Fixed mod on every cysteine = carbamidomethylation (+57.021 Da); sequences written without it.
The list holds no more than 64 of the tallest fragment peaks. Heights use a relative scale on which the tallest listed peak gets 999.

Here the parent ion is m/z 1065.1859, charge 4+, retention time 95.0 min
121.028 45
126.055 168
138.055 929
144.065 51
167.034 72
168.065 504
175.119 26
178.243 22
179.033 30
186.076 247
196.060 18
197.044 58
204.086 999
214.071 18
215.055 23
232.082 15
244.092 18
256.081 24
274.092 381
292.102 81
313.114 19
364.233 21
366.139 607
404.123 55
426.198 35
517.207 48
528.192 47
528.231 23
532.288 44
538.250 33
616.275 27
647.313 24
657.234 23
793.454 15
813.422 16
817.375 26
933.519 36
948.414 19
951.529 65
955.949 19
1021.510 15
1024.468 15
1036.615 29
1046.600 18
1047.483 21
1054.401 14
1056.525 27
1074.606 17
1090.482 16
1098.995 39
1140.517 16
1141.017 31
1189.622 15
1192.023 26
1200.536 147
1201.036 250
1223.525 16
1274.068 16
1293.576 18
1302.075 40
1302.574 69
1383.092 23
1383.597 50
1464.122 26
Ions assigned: 532.288: y4 | 647.313: y5 +D | 244.092: b2 +DQ | 404.123: b3 +C | 517.207: b4 +I | 616.275: b5 +V | 1223.525: b10 | 138.055: HexNAc fragment oxonium | 144.065: HexNAc fragment oxonium | 168.065: HexNAc-2H2O oxonium | 186.076: HexNAc-H2O oxonium | 204.086: HexNAc oxonium | 366.139: HexHexNAc oxonium | 528.192: Hex2HexNAc oxonium | 1098.995: Y0 2+ | 1200.536: Y1 2+ | 1302.075: Y2 2+ | 1383.092: Y3 2+ | 1464.122: Y4 2+ | 1201.036: Y1 2+ M+1 | 1302.574: Y2 2+ M+1 | 1383.597: Y3 2+ M+1
Putative IDs:
1. DQCIVDDITYNVNDTFHK plus an N-glycan near 2061 Da; its composition is open - 90%

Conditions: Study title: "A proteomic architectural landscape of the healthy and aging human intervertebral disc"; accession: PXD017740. The sample derives from Homo sapiens. Experimental condition: material: intervertebral disc; extract: 4M guanidine hydrochloride extract, tryptic peptides; fraction: high pH reversed-phase fraction 2. Digested with trypsin. Mass spectrometer: Orbitrap Fusion Lumos. Fragmentation method: HCD.